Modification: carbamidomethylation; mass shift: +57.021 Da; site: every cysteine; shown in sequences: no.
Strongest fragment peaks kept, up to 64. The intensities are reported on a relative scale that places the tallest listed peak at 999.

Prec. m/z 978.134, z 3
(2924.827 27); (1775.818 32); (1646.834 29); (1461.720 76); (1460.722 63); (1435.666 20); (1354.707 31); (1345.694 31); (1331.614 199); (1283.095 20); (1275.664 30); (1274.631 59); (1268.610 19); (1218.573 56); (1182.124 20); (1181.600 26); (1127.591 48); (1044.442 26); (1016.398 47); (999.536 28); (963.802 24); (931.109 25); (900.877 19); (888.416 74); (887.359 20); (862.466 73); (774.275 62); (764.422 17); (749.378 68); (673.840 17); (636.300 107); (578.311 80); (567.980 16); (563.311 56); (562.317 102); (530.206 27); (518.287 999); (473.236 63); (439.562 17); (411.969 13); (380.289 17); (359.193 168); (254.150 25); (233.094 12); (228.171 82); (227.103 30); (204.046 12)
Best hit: [+43.0058]-VKPESTDEDLESVDAFQHLIYNPDK
Chance of being right: 0.99
Elemental formula: C128H194N32O47; Matched intensity: 37%; Source protein: Zinc finger protein 644 (ZNF644, Q9H582); Residues whose order the peaks leave open: V1-K2, S5-D9, L10-E11, S12-V13, P23-K25
Peak assignments:
(2924.827 27) (?); (1775.818 32) (?); (1646.834 29) (y14); (1461.720 76) (y12 13C); (1460.722 63) (y12); (1435.666 20) (?); (1354.707 31) (?); (1345.694 31) (y11); (1331.614 199) (y23^2); (1283.095 20) (y22^2); (1275.664 30) (?); (1274.631 59) (y10); (1268.610 19) (?); (1218.573 56) (y21^2); (1182.124 20) (?); (1181.600 26) (?); (1127.591 48) (y9); (1044.442 26) (b9); (1016.398 47) (?); (999.536 28) (y8); (963.802 24) (?); (931.109 25) (?); (900.877 19) (?); (888.416 74) (?); (887.359 20) (?); (862.466 73) (y7); (774.275 62) (?); (764.422 17) (?); (749.378 68) (y6); (673.840 17) (?); (636.300 107) (y5); (578.311 80) (?); (567.980 16) (?); (563.311 56) (?); (562.317 102) (?); (530.206 27) (internal-PESTD); (518.287 999) (?); (473.236 63) (y4); (439.562 17) (?); (411.969 13) (?); (380.289 17) (?); (359.193 168) (y3); (254.150 25) (b2-NH3); (233.094 12) (?); (228.171 82) (?); (227.103 30) (?); (204.046 12) (?)

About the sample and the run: Sample: Homo sapiens. Enzyme: trypsin. The method of fragmentation was HCD.